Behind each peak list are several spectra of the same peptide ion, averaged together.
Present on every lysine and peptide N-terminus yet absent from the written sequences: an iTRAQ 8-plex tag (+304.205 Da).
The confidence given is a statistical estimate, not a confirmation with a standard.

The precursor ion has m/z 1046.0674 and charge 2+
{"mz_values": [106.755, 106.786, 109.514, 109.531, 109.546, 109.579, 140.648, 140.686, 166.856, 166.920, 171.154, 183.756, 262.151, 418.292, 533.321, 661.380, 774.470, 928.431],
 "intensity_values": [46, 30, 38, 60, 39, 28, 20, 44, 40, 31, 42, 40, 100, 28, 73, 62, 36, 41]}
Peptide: LDQLIYIPLPDEDSR, 0.90
Elemental formula: C87[13C]7H151N22[15N]O30 | Matched intensity: 42%
Peak annotations:
262.15 y2
418.29 b1
533.32 b2
661.38 b3
774.47 b4
928.43 y8

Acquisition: This one is from Arabidopsis thaliana. The technique used to fragment the peptides was HCD.